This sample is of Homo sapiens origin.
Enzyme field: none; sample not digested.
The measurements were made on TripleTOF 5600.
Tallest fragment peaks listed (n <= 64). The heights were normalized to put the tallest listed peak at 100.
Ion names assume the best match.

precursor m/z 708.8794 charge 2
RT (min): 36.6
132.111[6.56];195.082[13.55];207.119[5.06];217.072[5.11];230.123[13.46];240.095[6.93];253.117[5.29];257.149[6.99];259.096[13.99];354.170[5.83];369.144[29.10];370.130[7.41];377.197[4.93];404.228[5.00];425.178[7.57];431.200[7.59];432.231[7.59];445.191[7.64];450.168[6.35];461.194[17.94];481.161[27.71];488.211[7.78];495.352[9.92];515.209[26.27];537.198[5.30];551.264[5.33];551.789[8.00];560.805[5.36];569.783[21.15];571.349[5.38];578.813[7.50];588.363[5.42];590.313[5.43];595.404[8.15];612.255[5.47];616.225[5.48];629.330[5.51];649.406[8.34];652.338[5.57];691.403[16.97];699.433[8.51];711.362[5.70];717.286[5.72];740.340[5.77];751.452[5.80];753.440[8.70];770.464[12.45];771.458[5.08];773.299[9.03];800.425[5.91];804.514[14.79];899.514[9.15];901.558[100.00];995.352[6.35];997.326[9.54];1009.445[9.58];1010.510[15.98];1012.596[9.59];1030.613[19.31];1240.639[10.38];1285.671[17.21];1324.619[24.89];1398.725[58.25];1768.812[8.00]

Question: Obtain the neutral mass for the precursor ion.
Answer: By the relation M = (m/z − 1.00728) × 2, M is 1415.744 Da.

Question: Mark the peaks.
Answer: 804.514 = y6; 901.558 = y7 +P; 1030.613 = y8 +E; 259.096 = b2 +EE; 1010.510 = b8; 1285.671 = b10 +QF; 1012.596 = y8-H2O; 369.144 = b3-H2O; 370.130 = b3-NH3; 560.805 = b9-H2O++

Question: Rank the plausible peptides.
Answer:
1. EEQEPLRKQFL (almost certain, 99%)

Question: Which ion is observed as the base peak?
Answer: m/z 901.558 is y7: the last 7 residues (PLRKQFL), charge 1+.

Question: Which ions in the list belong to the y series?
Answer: y6, y7 and y8.

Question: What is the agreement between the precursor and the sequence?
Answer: The calculated value is m/z 708.8777, and the resulting error is +2.4 ppm.